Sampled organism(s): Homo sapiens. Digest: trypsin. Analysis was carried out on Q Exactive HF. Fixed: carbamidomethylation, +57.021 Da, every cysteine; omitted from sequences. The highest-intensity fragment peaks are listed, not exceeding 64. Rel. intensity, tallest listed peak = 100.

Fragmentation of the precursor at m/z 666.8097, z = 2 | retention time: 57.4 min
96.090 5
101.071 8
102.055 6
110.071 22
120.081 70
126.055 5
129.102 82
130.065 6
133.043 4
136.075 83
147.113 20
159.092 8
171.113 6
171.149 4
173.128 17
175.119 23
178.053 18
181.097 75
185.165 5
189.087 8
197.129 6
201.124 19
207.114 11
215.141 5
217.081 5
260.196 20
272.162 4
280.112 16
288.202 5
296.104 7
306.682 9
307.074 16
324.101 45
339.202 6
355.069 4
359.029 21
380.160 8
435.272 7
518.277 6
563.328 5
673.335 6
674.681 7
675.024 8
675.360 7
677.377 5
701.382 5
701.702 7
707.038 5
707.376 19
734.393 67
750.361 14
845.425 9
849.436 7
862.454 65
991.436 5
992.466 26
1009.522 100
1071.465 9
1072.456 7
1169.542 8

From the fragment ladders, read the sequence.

Neutral precursor mass: 1331.605 Da, from m/z 666.8097 at charge 2+.

y ladder, read from the C-terminal end, beginning with water plus a proton (19.018):
y1 175.119: +156.101 = R
y2 288.202: +113.083 = L/I
y3 435.272: +147.070 = F
y4 563.328: +128.056 = Q
y5 677.377: +114.049 = N
y6 734.393: +57.016 = G
y7 862.454: +128.061 = Q
y8 1009.522: +147.068 = F
y9 1169.542: +160.020 = C(+57.02)
From the last y ion to the intact peptide (MH+): 163.07 = Y

The peptide in the match is YCFQGNQFLR, at 1331.608 Da by calculation. These steps cannot tell L from I.

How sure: 0.99
Identified fragments: 101.07 imm Q, 120.08 imm F, 133.04 imm C(cam), 136.08 imm Y, 175.12 y1, 288.20 y2, 296.10 a2, 324.10 b2, 435.27 y3, 563.33 y4, 677.38 y5, 734.39 y6, 845.43 y7-NH3, 862.45 y7, 1009.52 y8, 1169.54 y9